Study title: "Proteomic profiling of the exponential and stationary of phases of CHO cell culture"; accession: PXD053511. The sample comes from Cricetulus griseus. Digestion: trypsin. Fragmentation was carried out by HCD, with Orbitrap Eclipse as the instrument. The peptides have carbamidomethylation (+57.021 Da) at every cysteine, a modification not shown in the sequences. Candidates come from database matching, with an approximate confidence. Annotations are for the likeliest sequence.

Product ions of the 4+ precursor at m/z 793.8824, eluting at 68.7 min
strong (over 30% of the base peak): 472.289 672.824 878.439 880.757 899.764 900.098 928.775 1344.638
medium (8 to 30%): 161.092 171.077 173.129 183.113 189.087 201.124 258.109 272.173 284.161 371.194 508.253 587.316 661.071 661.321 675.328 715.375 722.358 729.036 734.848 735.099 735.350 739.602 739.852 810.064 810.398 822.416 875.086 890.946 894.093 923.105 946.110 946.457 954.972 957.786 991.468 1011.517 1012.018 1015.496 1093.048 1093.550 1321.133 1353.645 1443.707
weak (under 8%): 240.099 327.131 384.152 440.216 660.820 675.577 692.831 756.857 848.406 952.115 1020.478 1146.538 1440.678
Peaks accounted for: 272.173 [y2 +PR], 472.289 [y4 +SL], 587.316 [y5 +D], 715.375 [y6 +Q], 878.439 [y7 +Y], 1015.496 [y8 +H], 508.253 [y8++], 1146.538 [y9 +M], 1344.638 [y11 +PT], 672.824 [y11++], 1443.707 [y12 +V], 722.358 [y12++], 822.416 [y14++ +SI], 890.946 [y15++ +H], 954.972 [y16++ +Q], 1011.517 [y17++ +L], 1093.048 [y18++ +Y], 729.036 [y18+++], 810.064 [y20+++ +NE], 848.406 [y21+++ +D], 880.757 [y22+++ +P], 899.764 [y23+++ +G], 928.775 [y24+++ +S], 957.786 [y25+++ +S], 991.468 [y26+++ +T], 1020.478 [y27+++ +S], 201.124 [b2 +LS], 946.457 [y16-NH3++], 183.113 [b2-H2O], 284.161 [b3-H2O], 371.194 [b4-H2O], 173.129 [a2], 161.092 [internal-ST-CO], 171.077 [internal-ST-H2O], 189.087 [internal-ST], 327.131 [internal-PDN], 384.152 [internal-GPDN], 810.398 [y20+++ iso1], 900.098 [y23+++ iso1], 1012.018 [y17++ iso1], 1093.550 [y18++ iso1]
Putative IDs:
1) LSTSSGPDNEYLQHSIVPTMHYQDSLPR - near certain, 99%
PTMs: none; Formula: C137H210N38O47S; Monoisotopic mass: 3171.4931 Da; Precursor error: +2.3 ppm; Intensity explained: 78%; Organism: Cricetulus griseus; Precursor neutral mass: 3171.500 Da; Order not fixed by the main ion series: N9-E10, S15-I16, P18-T19, S25-L26, P27-R28